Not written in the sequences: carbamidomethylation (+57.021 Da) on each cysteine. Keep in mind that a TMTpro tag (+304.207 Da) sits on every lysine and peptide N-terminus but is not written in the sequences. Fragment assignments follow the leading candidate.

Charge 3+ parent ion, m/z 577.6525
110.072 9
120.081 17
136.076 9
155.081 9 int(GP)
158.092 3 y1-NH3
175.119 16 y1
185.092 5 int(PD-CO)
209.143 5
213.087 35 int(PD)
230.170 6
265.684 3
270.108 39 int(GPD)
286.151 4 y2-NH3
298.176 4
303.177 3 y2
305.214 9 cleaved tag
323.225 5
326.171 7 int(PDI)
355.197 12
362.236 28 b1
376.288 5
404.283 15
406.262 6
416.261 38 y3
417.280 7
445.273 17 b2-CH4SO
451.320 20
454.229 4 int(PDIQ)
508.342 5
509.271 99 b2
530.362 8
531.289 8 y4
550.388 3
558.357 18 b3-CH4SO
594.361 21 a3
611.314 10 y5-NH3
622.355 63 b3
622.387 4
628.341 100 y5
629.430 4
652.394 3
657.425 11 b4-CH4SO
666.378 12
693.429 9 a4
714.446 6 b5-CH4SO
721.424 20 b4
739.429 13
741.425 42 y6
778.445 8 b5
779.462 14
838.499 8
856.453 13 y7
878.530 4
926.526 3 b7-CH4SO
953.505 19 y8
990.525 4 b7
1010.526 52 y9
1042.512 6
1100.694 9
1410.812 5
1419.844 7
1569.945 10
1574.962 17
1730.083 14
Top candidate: GM[+15.9949]LVGPDIPDIQR
Confidence in the match: secure, 99%
Chemical formula: C69[13C]7H128N18[15N]2O23S; Theoretical neutral mass: 1729.9357 Da; Mass error: -0.0 ppm; Bonds covered: 12 of 12; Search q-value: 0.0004; Protein match: Nebulette isoform X1 (NEBL, A0A9F2NVJ8); Location: 570-582; Residues whose order the peaks leave open: none

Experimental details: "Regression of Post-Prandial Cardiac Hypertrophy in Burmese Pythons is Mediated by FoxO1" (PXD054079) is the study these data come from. Derived from Python bivittatus. Sample conditions: material: heart ventricle tissue; mixed: pooled feeding timepoints (TMT multiplex). Digestion enzyme: trypsin. MS used: Q Exactive HF-X. The peak lists were processed by MaxQuant, which moves fragments of known charge to their 1+ m/z.